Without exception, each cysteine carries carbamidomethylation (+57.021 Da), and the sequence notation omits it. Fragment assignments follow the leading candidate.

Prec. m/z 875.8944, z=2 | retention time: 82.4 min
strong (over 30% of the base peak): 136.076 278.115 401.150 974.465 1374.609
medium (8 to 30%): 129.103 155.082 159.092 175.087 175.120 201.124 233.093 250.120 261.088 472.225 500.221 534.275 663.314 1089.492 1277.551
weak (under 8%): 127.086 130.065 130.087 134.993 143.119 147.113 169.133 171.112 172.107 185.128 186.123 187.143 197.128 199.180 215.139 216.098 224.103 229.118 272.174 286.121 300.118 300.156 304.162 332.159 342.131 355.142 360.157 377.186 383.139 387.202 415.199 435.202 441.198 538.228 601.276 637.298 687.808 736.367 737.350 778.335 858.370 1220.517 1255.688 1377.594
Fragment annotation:
* 175.120 = y1+
* 304.162 = y2+
* 435.202 = y3+
* 534.275 = y4+
* 663.314 = y5+
* 778.335 = y6+
* 974.465 = y8+
* 1089.492 = y9+
* 1220.517 = y10+
* 1277.551 = y11+
* 1374.609 = y12+
* 687.808 = y12++
* 737.350 = y13++
* 278.115 = b2+
* 377.186 = b3+
* 261.088 = b2-NH3+
* 360.157 = b3-NH3+
* 250.120 = a2+
* 127.086 = internal PG-CO
* 155.082 = internal PG
* 169.133 = internal VP-CO
* 197.128 = internal VP
* 201.124 = internal EV-CO
* 229.118 = internal EV
* 286.121 = internal PGM
* 342.131 = internal PDE
* 401.150 = internal PGMD
* 441.198 = internal VPDE
* 500.221 = internal PGMDV
* 136.076 = immonium Y
Peptide call: YNVPGMDVPDEVMER (prob. 0.99)
Mods: none
Mass error: +2.3 ppm
Share of listed intensity explained: 71%
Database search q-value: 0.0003
Observed mass: 1749.774 Da
Stretches of unproven order: Y1-N2, V8-P9

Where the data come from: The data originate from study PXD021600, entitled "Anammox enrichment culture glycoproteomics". Species in the dataset: Candidatus Kuenenia stuttgartensis and Candidatus Brocadia sapporoensis. Experimental condition: material: enrichment culture biomass. The protease here was trypsin. Fragment spectra were generated by HCD and measured on Q Exactive.